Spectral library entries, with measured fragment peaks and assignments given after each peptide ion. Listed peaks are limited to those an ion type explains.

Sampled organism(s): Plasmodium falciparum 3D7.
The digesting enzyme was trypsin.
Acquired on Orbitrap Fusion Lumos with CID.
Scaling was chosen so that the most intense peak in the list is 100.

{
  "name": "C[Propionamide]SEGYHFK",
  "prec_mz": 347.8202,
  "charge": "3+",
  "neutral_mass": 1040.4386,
  "mz_array": [216.124,294.182,381.682,390.688,431.241,434.204,651.326],
  "intensity_array": [16,32,100,42,20,84,25],
  "label": ["y3^2","y2","y6-H2O^2","y6^2","y3","y7^2","y5"]
}
P(correct): 0.90

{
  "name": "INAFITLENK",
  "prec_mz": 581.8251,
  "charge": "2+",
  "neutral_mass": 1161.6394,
  "mz_array": [211.108,228.135,261.157,281.163,282.145,299.172,332.197,333.156,372.188,390.199,418.247,428.233,429.214,446.240,468.266,503.283,525.286,542.298,587.309,604.331,642.357,643.346,660.374,717.414,755.453,756.436,773.453,864.483,902.505,935.520,1049.562],
  "intensity_array": [6,29,9,6,2,27,3,7,9,12,14,2,21,32,2,20,2,18,1,94,6,2,4,100,4,2,3,65,4,83,13],
  "label": ["b2-NH3","b2","y2","b3-H2O","b3-NH3","b3","internal AFI","internal NAF","y3-H2O","y3","a4","b4-H2O","b4-NH3","b4","y8^2","y4","y9^2","b5-NH3","y5-NH3","y5","b6-H2O","b6-NH3","b6","y6","b7-H2O","b7-NH3","b7","y7","b8","y8","y9"]
}
P(correct): 0.99